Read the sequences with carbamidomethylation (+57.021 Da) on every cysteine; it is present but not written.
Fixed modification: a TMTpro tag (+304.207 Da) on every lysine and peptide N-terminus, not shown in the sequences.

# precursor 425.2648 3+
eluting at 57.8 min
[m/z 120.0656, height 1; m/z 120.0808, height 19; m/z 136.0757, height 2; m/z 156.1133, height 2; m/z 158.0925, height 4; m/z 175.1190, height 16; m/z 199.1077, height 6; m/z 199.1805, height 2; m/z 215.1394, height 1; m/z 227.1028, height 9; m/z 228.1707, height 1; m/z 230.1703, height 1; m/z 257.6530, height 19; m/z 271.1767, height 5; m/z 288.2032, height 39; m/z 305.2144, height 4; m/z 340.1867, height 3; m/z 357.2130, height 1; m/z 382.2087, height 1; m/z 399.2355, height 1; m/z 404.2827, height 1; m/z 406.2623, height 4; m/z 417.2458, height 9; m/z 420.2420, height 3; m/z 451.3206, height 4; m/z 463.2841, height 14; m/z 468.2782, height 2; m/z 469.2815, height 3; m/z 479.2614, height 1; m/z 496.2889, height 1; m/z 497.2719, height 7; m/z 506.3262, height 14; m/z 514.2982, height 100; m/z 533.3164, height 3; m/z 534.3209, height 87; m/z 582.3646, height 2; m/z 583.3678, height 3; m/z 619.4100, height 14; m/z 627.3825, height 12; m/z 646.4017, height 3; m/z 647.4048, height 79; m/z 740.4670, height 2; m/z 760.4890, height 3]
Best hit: TGAIIPELR - very strong, 99%
Elemental formula: C51[13C]7H101N13[15N]2O16
Monoisotopic mass: 1272.7726 Da
Bond coverage: 8 of 8
Order not fixed by the main ion series: none
Ion assignments: 158.09 [y1-NH3], 175.12 [y1], 199.11 [int(PE-CO)], 227.10 [int(PE)], 257.65 [y4^2], 271.18 [y2-NH3], 288.20 [y2], 305.21 [intact tag], 340.19 [int(IPE)], 399.24 [y3-H2O], 406.26 [b1], 417.25 [y3], 463.28 [b2], 496.29 [y4-H2O], 497.27 [y4-NH3], 506.33 [a3], 514.30 [y4], 534.32 [b3], 619.41 [a4], 627.38 [y5], 647.40 [b4], 740.47 [y6], 760.49 [b5]

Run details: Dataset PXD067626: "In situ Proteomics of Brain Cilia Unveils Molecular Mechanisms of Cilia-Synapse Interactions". The sample comes from Mus musculus. Sample details: extract: streptavidin-enriched biotinylated proteins; fraction: fraction 6. Digested with trypsin. Fragmentation | HCD.